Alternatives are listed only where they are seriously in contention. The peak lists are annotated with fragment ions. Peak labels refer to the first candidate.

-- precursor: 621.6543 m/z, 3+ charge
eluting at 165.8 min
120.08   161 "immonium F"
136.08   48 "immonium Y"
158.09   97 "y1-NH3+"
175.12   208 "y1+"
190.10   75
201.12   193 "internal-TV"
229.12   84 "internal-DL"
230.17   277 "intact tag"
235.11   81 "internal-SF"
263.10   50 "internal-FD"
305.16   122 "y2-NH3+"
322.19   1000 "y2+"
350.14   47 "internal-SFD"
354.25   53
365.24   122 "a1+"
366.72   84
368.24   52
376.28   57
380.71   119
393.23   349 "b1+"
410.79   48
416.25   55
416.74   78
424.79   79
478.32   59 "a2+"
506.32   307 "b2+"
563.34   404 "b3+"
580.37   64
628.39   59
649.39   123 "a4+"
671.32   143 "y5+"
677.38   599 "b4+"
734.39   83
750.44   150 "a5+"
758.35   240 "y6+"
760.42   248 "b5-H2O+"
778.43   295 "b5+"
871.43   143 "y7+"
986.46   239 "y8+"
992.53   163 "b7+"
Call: [TMT6plex]-YLGNTVDLSSFDFR - 99%
Mods: a TMT 6/10/11-plex tag on the N-terminus | Precursor mass error: -0.1 ppm | Explained intensity: 87% | Bond coverage: 11 of 13 | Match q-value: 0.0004 | Taxon: Homo sapiens | Measured neutral mass: 1861.941 Da

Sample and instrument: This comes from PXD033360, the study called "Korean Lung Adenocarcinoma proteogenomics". Species sampled: Homo sapiens. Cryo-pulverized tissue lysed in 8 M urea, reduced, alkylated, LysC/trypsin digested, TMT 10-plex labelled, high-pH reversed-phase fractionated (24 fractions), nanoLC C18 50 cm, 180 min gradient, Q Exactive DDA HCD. Conditions of this sample: material: lung tissue; clinical group: never-smoker lung adenocarcinoma without EGFR or ALK alteration; extract: tryptic peptides, high-pH reversed-phase fraction, global proteome; fraction: 6. Digest: trypsin. Precursors were fragmented using HCD; instrument: Q Exactive.